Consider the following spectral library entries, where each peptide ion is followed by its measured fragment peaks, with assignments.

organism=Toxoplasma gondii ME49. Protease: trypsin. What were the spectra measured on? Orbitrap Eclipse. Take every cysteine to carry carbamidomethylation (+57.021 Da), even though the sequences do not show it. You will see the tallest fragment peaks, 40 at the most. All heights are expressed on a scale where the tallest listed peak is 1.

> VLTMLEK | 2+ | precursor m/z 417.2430
84.04[0.10] (imm E-H2O)
84.08[0.17] (imm K-NH3)
86.10[1.00] (imm L/I)
101.07[0.13]
102.05[0.12] (imm E)
116.07[0.22]
120.08[0.17]
129.10[0.12] (y1-H2O)
130.09[0.09] (y1-NH3)
143.08[0.12]
147.11[0.19] (y1)
161.09[0.15]
171.08[0.14]
175.12[0.30]
185.16[0.72] (a2)
187.14[0.56]
205.10[0.15]
213.16[0.10] (b2)
215.14[0.18]
217.13[0.19]
233.10[0.34]
243.13[0.15]
245.13[0.11]
258.14[0.24] (y2-H2O)
276.15[0.21] (y2)
328.17[0.10] (internal LTM-H2O)
346.18[0.14] (internal LTM)
374.21[0.23]
389.24[0.28] (y3)
515.37[0.13]
516.38[0.21]
520.28[0.11] (y4)
521.28[0.17]
522.29[0.30]
618.34[0.17]
619.34[0.61]
621.33[0.51] (y5)
644.41[0.11]
645.42[0.27]
734.41[0.18] (y6)
Probability: 99%